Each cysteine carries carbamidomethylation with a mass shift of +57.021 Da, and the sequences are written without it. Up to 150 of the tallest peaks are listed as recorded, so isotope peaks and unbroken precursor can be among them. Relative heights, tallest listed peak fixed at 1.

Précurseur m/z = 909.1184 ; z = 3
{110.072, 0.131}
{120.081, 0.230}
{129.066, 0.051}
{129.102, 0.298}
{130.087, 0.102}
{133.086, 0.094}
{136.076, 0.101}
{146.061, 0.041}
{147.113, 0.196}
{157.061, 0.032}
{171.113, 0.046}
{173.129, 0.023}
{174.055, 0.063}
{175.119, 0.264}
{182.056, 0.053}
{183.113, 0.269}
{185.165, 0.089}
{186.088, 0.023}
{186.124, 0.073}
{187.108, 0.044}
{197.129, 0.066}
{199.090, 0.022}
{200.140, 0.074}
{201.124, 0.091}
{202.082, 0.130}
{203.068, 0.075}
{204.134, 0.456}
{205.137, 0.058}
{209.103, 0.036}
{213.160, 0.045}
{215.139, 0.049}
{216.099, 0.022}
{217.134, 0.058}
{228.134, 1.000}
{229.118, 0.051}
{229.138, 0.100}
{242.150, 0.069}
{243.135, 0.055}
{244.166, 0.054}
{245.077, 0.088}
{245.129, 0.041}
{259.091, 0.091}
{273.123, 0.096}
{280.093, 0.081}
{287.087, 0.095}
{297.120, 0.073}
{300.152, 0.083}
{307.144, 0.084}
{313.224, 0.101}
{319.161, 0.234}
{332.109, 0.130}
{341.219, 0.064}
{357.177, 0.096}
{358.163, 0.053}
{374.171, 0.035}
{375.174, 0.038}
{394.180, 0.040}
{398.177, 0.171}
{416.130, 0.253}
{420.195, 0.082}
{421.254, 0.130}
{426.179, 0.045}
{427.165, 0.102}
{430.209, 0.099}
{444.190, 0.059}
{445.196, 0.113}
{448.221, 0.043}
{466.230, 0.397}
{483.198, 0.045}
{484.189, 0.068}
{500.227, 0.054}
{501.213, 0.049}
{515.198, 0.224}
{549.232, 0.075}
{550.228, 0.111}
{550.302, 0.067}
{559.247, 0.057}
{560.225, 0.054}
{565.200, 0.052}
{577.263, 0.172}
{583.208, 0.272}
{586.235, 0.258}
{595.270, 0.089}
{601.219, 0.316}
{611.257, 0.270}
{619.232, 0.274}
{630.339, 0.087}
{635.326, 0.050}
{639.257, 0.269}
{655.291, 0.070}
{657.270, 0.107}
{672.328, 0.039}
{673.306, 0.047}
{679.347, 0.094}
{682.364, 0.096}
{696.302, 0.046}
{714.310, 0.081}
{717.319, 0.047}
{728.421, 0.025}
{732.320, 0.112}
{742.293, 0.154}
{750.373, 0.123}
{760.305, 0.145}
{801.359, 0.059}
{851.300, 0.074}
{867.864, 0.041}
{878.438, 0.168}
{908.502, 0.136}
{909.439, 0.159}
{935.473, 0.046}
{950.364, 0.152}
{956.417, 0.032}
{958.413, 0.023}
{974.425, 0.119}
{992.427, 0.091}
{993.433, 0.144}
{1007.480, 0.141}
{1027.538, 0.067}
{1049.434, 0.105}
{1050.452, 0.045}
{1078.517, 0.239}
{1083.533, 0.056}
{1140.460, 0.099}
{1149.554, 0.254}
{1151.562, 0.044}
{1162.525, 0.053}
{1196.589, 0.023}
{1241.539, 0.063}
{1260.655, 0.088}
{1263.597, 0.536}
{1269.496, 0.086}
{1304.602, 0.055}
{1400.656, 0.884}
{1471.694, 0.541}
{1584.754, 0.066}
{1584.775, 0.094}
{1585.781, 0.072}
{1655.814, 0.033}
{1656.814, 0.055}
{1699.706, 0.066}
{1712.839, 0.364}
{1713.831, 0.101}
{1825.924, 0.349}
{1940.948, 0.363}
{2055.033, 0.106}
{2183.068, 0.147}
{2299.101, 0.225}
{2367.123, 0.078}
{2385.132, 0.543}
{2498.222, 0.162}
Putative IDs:
#1 AGVLSDEIDLGALAHNAAEQAEEFVR, probability 99%
Mods: none | Monoisotopic mass: 2724.3355 Da | Share of listed intensity explained: 47% | Cleavages seen: 21 of 25 | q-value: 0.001 | Stretches of unproven order: A1-G2, S5-D6, E7-I8, F24-V25
Annotation: 175.119 -> y(1), 421.254 -> y(3), 550.302 -> y(4), 679.347 -> y(5), 750.373 -> y(6), 878.438 -> y(7), 1007.480 -> y(8), 1078.517 -> y(9), 1149.554 -> y(10), 1263.597 -> y(11), 1400.656 -> y(12), 1471.694 -> y(13), 1584.775 -> y(14), 1655.814 -> y(15), 1712.839 -> y(16), 1825.924 -> y(17), 1940.948 -> y(18), 2183.068 -> y(20), 2385.132 -> y(22), 2498.222 -> y(23), 129.066 -> b(2), 228.134 -> b(3), 341.219 -> b(4), 1083.533 -> y(20)-NH3 2+, 2367.123 -> y(22)-H2O, 200.140 -> a(3), 313.224 -> a(4), 171.113 -> LG internal, 173.129 -> LS-CO internal, 183.113 -> LS-H2O internal, 185.165 -> VL-CO internal, 186.088 -> NA internal, 201.124 -> LS internal, 203.068 -> SD internal, 209.103 -> AH internal, 213.160 -> VL internal, 215.139 -> EI-CO internal, 229.118 -> ID internal, 242.150 -> LGA internal, 243.135 -> EI internal, 245.077 -> DE internal, 259.091 -> EE internal, 332.109 -> SDE internal, 357.177 -> DLGA internal, 358.163 -> DEI internal, 445.196 -> LSDE internal, 110.072 -> imm. H, 120.081 -> imm. F, 229.138 -> b(3) 13C, 1585.781 -> y(14) 13C, 1656.814 -> y(15) 13C, 1713.831 -> y(16) 13C

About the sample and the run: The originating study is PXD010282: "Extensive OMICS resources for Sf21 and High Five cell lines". The study's record names Spodoptera frugiperda and Trichoplusia ni. Conditions of this sample: strain: Sf21; material: cells; extract: tryptic peptides, high pH reversed-phase prefractionated; method: MaxQuant Andromeda peak list, HCD FTMS. Protease for the digest: trypsin. Processing: isotope clusters collapsed and converted to charge 1; other peaks left as measured.